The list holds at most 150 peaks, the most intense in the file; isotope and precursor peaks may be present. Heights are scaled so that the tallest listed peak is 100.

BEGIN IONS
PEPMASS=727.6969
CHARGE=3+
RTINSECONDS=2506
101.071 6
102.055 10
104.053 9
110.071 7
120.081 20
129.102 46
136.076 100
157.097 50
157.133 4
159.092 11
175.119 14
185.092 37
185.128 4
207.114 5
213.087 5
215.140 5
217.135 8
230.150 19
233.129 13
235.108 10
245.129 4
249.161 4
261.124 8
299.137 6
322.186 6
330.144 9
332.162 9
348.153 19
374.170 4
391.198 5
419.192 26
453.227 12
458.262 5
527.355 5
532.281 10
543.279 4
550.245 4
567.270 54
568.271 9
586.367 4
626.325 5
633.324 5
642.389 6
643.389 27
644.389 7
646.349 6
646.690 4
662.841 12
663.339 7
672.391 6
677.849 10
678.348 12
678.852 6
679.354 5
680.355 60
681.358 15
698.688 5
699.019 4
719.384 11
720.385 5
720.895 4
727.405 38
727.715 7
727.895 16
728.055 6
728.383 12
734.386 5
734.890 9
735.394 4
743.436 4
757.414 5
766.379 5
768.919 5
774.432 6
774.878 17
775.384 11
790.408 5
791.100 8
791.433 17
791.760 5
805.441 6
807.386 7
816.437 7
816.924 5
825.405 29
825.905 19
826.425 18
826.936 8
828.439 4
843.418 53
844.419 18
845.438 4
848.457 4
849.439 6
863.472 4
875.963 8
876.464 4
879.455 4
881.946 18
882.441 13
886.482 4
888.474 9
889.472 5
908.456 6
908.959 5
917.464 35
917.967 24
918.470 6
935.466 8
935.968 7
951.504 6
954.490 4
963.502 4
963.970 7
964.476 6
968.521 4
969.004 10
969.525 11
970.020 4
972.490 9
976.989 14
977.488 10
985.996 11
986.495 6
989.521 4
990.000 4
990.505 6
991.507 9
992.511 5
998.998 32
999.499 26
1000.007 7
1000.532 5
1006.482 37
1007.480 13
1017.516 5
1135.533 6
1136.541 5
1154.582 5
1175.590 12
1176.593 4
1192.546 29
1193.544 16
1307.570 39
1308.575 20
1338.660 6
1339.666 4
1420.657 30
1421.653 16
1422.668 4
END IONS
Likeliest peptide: SPYAITKLDGEYYLNMFR
Assignment confidence: 99%
PTMs: none
Calculated monoisotopic mass: 2180.0612 Da
Mass error: +3.5 ppm
Share of listed intensity explained: 63%
Cleavages seen: 17 of 17
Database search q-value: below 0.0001
Taxon: Akkermansia muciniphila
Neutral mass: 2180.069 Da
Assignments: 102.055 imm E, 104.053 imm M, 120.081 imm F, 136.076 imm Y, 157.097 a2, 157.133 internal AI-28, 175.119 y1, 185.092 b2, 185.128 internal AI, 207.114 internal YA-28, 215.140 internal IT, 230.150 internal TK, 233.129 internal PY-28, 235.108 internal YA, 261.124 internal PY, 322.186 y2, 330.144 b3-18, 332.162 internal PYA, 348.153 b3, 391.198 a4, 419.192 b4, 453.227 y3, 458.262 internal TKLD, 532.281 b5, 550.245 y4-17, 567.270 y4, 568.271 y4+i, 633.324 b6, 680.355 y5, 681.358 y5+i, 698.688 y17^3, 699.019 y17^3+i, 774.878 y12^2, 775.384 y12^2+i, 825.405 y13^2, 825.905 y13^2+i, 843.418 y6, 844.419 y6+i, 881.946 y14^2, 882.441 y14^2+i, 908.456 y15-18^2, 908.959 y15-18^2+i, 917.464 y15^2, 917.967 y15^2+i, 918.470 y15^2+2i, 989.521 b9, 998.998 y16^2, 999.499 y16^2+i, 1000.007 y16^2+2i, 1006.482 y7, 1007.480 y7+i, 1135.533 y8, 1136.541 y8+i, 1175.590 b11, 1176.593 b11+i, 1192.546 y9, 1193.544 y9+i, 1307.570 y10, 1308.575 y10+i, 1338.660 b12, 1339.666 b12+i, 1420.657 y11, 1421.653 y11+i, 1422.668 y11+2i

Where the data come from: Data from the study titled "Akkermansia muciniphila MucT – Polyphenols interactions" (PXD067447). Source organism: Akkermansia muciniphila ATCC BAA-835. Experimental condition: strain: MucT (ATCC BAA-835); material: cells; medium: basal medium; treatment: vehicle control; time: 12 h. Cleaved with trypsin. For these measurements the instrument was Orbitrap Exploris 480 and fragmentation was done by HCD.